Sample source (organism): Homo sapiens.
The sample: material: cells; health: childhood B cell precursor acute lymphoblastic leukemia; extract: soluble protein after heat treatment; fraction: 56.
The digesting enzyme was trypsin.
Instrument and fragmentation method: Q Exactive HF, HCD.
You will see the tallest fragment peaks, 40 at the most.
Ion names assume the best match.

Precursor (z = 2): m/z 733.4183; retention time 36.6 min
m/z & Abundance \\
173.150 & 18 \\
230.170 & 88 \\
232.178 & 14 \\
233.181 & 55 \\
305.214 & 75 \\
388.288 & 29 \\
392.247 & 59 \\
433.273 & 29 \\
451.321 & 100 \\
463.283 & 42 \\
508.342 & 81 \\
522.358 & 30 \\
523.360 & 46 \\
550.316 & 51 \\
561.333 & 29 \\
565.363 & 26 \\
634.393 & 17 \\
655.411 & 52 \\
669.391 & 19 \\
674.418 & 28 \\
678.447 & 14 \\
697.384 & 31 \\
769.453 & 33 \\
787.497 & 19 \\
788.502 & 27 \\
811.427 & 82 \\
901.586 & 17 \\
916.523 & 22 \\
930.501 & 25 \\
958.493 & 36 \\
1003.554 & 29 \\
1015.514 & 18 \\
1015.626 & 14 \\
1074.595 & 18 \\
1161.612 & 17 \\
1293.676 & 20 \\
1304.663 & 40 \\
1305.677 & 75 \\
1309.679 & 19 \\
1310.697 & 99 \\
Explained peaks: y1 +K[+304.2071] = 451.32, y2 +G = 508.34, y3 +F = 655.41, y4 +N = 769.45, y5 +F = 916.52, y6 +S = 1003.55, y7 +A = 1074.60, b1 +[+304.2071]-S = 392.25, b2 +A = 463.28, b3 +S = 550.32, b4 +F = 697.38, b5 +N = 811.43, b6 +F = 958.49, b7 +G = 1015.51, a4 = 669.39, a6 = 930.50, tag ion = 305.21
Sequences that fit:
1. [+304.2071]-SASFNFGK[+304.2071] (99%)
Elemental formula: C55[13C]14H106N12[15N]4O18
Intensity explained: 50%
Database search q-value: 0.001
Protein match: Nuclear pore complex protein Nup50 (NUP50, Q9UKX7)
Species: Homo sapiens
Observed mass: 1464.822 Da
Termini: one end was not made by the enzyme
Residues the ladder does not order: none